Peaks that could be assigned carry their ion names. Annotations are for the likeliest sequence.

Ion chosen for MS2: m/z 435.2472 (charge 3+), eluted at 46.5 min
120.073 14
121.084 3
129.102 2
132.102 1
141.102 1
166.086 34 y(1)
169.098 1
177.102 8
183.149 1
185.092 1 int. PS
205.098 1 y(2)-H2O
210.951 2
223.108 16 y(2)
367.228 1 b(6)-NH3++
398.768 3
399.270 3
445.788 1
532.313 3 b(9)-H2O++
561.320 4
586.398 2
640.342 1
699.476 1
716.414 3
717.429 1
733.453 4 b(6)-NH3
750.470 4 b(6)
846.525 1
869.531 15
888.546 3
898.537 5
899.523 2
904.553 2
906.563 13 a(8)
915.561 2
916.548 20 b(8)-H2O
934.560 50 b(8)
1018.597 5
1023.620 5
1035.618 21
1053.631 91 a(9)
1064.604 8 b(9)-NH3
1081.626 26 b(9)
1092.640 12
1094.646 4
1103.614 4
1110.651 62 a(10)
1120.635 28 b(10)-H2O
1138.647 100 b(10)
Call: QPRRVLPSFGF
Est. probability: 90%
Molecular formula: C61H94N18O14
Calculated monoisotopic mass: 1302.7197 Da
Bonds covered: 4 of 10
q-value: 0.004
Source protein: Sentrin-specific protease 2 (SENP2, Q9HC62)
Protein positions: 141-151
Neutral mass: 1302.720 Da

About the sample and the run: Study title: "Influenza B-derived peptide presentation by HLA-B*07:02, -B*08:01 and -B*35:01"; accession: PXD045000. The sample comes from Homo sapiens. The sample: strain: C1R.B*07:02; material: B-lymphoblastoid cells; genotype: transfected with HLA-B*07:02; treatment: uninfected; extract: HLA class I peptides immunopurified with W6/32 antibody; fraction: pool 7. Prep note: protease digestion skipped. Acquisition instrument: Q Exactive.